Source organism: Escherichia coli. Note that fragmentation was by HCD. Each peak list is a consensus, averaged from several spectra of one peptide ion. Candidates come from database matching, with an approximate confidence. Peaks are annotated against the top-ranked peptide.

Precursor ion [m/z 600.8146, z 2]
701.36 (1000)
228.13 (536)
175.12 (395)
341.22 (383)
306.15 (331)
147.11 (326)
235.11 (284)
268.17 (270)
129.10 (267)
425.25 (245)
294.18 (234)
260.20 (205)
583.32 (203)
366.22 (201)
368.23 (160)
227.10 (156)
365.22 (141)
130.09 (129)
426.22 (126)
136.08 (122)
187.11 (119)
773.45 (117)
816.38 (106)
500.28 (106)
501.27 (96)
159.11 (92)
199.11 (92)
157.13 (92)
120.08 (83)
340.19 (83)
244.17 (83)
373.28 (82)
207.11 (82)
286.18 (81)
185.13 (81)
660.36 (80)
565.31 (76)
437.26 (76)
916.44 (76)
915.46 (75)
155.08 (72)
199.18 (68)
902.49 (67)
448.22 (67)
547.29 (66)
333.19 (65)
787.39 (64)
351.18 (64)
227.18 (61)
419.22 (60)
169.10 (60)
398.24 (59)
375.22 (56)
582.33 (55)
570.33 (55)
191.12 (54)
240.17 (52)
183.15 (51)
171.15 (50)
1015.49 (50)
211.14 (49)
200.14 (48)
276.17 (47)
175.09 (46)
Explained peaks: y1 +R 175.12; y4 +GTD 448.22; y5 +V 547.29; y7 +PG 701.36; y7^2 351.18; y8 +D 816.38; y9 +V 915.46; b2 +VS 187.11; b3 +V 286.18; b5 +VD 500.28; b2-18 169.10; b3-18 268.17; a2 159.11
Plausible peptides:
  VSVVDPGVGTDR (prob. 99%)
Mods: none | Explained intensity: 28% | Backbone bonds with an ion: 7 of 11 | Order not fixed by the main ion series: V1-S2, P6-G7, G9-D11